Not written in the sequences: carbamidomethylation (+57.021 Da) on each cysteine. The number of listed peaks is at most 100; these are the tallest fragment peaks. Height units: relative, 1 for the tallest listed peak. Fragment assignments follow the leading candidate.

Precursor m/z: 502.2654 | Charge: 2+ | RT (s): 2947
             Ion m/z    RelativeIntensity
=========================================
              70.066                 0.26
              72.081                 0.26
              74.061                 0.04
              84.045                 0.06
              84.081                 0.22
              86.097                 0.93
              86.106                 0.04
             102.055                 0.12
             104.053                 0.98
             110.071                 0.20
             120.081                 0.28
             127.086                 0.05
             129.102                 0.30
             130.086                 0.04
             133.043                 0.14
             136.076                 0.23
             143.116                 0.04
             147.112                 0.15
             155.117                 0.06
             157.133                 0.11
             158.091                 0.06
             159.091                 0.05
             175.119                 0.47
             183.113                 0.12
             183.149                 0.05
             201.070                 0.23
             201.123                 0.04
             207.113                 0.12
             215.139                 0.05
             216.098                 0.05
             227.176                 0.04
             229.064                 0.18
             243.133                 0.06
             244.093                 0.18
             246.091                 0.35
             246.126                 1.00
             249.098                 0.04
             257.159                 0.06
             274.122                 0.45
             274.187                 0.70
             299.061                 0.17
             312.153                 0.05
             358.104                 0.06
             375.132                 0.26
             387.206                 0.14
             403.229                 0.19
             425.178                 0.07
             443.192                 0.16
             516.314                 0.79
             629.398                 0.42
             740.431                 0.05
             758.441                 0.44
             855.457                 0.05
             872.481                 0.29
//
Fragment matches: 72.081 is immonium V | 84.045 is immonium E-18 | 86.097 is immonium L/I | 102.055 is immonium E | 104.053 is immonium M | 158.091 is y1-17 | 175.119 is y1 | 215.139 is internal EI-28 | 216.098 is internal NE-28 | 227.176 is internal IL | 229.064 is b2-17 | 243.133 is internal EI | 244.093 is internal NE | 246.091 is b2 | 257.159 is y2-17 | 274.187 is y2 | 358.104 is b3-17 | 375.132 is b3 | 403.229 is y3 | 516.314 is y4 | 629.398 is y5 | 740.431 is y6-18 | 758.441 is y6 | 855.457 is y7-17 | 872.481 is y7
Putative peptide: MNEILEVR (99%)
Modified residues: none | Calculated mass: 1002.5168 Da | Precursor mass error: -0.6 ppm | Share of listed intensity explained: 60% | Backbone bonds with an ion: 7 of 7 | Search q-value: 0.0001 | From protein: ABC transmembrane type-1 domain-containing protein (DPMN_022706, A0A9D4NKT4) | Measured neutral mass: 1002.516 Da

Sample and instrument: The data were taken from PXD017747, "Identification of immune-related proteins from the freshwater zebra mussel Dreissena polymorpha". This one is from Dreissena polymorpha. Peptides were generated by digestion with trypsin. Measured on Q Exactive HF.